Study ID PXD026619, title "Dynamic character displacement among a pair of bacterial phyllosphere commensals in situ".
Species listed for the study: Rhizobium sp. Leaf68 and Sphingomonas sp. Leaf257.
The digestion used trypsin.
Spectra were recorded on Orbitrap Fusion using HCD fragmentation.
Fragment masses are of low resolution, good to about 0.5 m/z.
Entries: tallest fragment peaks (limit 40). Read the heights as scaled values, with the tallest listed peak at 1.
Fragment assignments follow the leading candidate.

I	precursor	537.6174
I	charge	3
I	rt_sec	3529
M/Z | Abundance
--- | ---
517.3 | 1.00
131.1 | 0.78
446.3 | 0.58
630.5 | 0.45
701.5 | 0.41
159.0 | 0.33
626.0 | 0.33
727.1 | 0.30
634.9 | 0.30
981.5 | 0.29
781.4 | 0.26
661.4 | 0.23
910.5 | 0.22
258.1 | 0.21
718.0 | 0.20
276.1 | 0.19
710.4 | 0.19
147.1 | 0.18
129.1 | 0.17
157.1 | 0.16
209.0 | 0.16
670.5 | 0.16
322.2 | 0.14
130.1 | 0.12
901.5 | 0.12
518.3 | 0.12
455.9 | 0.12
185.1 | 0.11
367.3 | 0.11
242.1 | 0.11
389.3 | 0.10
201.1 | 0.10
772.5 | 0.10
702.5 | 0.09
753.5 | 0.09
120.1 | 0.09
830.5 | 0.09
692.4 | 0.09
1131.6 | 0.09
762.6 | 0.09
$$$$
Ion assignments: 147.1 (y(1) +K), 276.1 (y(2) +E), 389.3 (y(3) +L), 446.3 (y(4) +G), 517.3 (y(5) +A), 630.5 (y(6) +L), 701.5 (y(7) +A), 830.5 (y(8) +E), 901.5 (y(9) +A), 1131.6 (y(11) +TE), 634.9 (y(12)++ +H), 670.5 (y(13)++ +A), 727.1 (y(14)++ +I), 762.6 (y(15)++ +A), 159.0 (b(2) +SA), 710.4 (b(7)), 781.4 (b(8) +A), 910.5 (b(9) +E), 455.9 (b(9)++), 981.5 (b(10) +A), 129.1 (y(1)-H2O), 258.1 (y(2)-H2O), 626.0 (y(12)-H2O++), 661.4 (y(13)-H2O++), 718.0 (y(14)-H2O++), 692.4 (b(7)-H2O), 131.1 (a(2)), 518.3 (y(5) isotope), 702.5 (y(7) isotope)
Top candidate: SAIAHTEAEALAGLEK (very strong)
Modified residues: none
Calculated monoisotopic mass: 1609.8312 Da
Precursor mass error: -0.5 ppm
Matched intensity: 86%
Source protein: Carbamoyl phosphate synthase large chain (carB, A0A147J9B3)
Position in protein: 146-161
Observed mass: 1609.830 Da